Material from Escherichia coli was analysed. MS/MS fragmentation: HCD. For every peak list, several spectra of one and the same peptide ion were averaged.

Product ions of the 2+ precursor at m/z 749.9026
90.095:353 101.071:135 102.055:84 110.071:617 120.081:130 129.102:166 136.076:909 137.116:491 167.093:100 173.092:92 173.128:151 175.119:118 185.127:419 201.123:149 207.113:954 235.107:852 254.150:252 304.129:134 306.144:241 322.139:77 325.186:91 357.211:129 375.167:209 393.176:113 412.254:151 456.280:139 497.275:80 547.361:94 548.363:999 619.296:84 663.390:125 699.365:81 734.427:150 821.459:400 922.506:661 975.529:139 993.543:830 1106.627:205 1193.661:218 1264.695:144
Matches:
1. AYASLATSADK(+8)GAVR(+10) - very high, 99%
Modified residues: a heavy SILAC label on K11 and a heavy SILAC label on R15; Formula: C51[13C]12H105N13[15N]6O22; Theoretical neutral mass: 1497.7906 Da; Share of listed intensity explained: 73%; Bond coverage: 11 of 14; Species: Escherichia coli
Assignments: 548.363: y5, 207.113: a2, 136.076: imm(Y), 235.107: b2, 993.543: y10, 922.506: y9, 185.127: y1, 821.459: y8, 306.144: b3, 1193.661: y12, 375.167: b4-H2O, 1106.627: y11, 412.254: y4, 173.128: int SL-CO, 734.427: y7, 201.123: int SL, 1264.695: y13, 975.529: y10-H2O, 304.129: int YAS-H2O, 663.390: y6, 393.176: b4, 173.092: int AT, 497.275: y10^2+, 322.139: int YAS